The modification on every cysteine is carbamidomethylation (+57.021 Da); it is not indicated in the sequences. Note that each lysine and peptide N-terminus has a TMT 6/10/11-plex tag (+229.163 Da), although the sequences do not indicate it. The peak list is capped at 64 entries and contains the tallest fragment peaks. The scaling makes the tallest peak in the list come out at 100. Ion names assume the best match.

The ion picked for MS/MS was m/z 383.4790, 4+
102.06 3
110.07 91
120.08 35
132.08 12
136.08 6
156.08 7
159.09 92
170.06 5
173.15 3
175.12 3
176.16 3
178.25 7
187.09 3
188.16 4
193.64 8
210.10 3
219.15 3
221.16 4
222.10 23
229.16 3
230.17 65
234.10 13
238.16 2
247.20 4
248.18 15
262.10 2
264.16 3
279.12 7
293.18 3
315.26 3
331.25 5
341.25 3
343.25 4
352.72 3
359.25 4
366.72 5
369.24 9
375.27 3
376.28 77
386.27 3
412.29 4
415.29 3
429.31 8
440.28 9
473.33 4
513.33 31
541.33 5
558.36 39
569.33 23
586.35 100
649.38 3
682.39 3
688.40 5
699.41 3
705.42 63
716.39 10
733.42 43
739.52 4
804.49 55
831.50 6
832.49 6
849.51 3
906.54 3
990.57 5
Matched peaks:
376.28,y1+
513.33,y2+
699.41,y3+
193.64,b1++
229.16,b2++
586.35,b3+
733.42,b4+
832.49,b5+
359.25,y1-NH3+
682.39,y3-NH3+
440.28,b2-NH3+
569.33,b3-NH3+
716.39,b4-NH3+
429.31,a2+
558.36,a3+
705.42,a4+
804.49,a5+
102.06,imm(E)
110.07,imm(H)
120.08,imm(F)
159.09,imm(W)
230.17,cleaved tag
Possible sequences:
1) RAEFVWHK, probability 99%
Share of listed intensity explained: 78%
Bonds covered: 7 of 7
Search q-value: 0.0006
Measured neutral mass: 1529.887 Da
Order not shown by the fragments: none

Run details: Taxon: Homo sapiens. Sample conditions: material: secretome (cell culture supernatant). The peptides result from digestion with trypsin. Acquisition instrument: Q Exactive.